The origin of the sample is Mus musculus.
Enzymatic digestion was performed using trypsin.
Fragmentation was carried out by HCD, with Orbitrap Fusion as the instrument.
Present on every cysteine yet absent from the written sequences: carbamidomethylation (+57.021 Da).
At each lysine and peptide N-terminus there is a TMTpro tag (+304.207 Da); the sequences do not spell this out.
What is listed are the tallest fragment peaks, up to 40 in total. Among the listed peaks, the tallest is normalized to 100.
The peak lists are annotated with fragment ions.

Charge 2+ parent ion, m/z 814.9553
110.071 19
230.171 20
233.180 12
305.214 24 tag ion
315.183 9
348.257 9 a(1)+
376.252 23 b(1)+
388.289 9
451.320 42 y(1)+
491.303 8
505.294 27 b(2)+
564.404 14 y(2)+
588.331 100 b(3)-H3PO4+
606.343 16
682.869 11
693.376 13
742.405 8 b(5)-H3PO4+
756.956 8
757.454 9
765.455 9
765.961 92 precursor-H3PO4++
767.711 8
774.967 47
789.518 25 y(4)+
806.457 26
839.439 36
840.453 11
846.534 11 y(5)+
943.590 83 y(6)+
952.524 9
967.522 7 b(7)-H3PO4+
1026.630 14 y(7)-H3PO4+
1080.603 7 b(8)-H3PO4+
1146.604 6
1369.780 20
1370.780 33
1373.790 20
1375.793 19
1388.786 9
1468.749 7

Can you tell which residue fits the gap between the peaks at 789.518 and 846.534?
The gap comes to 57.016. The residue that fits is glycine (G), residue mass 57.021.

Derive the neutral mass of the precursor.
Taking the proton mass 1.00728 off the m/z and then multiplying by 2 gives 1627.896 Da.

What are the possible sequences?
AET[+79.9663]PGPQIK
Match probability: 0.99

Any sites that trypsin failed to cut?
None were missed.

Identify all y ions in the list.
y1, y2, y4, y5 and y6.

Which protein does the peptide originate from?
Nuclear migration protein nudC (Nudc, O35685), residues 97 to 105.